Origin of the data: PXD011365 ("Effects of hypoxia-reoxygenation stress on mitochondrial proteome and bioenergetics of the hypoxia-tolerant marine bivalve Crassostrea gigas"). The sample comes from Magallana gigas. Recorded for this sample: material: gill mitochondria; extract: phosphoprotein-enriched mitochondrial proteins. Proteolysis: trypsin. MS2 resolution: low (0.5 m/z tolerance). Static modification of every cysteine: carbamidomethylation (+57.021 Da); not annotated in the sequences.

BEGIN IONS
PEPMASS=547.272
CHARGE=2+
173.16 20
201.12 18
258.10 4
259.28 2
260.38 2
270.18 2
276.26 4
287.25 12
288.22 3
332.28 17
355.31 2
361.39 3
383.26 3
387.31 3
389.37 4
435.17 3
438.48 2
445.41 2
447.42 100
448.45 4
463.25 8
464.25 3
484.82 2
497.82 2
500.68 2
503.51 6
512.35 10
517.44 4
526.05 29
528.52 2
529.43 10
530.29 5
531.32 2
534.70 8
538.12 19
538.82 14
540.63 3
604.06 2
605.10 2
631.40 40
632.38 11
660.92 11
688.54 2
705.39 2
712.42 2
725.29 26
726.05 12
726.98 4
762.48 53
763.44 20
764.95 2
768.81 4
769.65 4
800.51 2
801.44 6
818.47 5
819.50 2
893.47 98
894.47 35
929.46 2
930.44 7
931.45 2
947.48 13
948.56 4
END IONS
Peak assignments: 173.16 a2, 201.12 b2, 258.10 y2-NH3, 332.28 b3, 435.17 a4, 447.42 y7++, 463.25 b4, 464.25 b4 iso1, 538.12 prec-H2O++, 631.40 y5, 632.38 y5 iso1, 762.48 y6, 763.44 y6 iso1, 801.44 b7-H2O, 893.47 y7, 894.47 y7 iso1, 929.46 b8-H2O, 930.44 b8-NH3, 931.45 b8-NH3 iso1, 947.48 b8, 948.56 b8 iso1
Suggested sequence: EAMMKDLQK
Probability: 99%
Not ruled out: none
Chemical formula: C45H80N12O15S2
Calculated mass: 1092.5308 Da
Matched intensity: 68%
Measured neutral mass: 1092.529 Da
Order not shown by the fragments: E1-A2, K5-Q8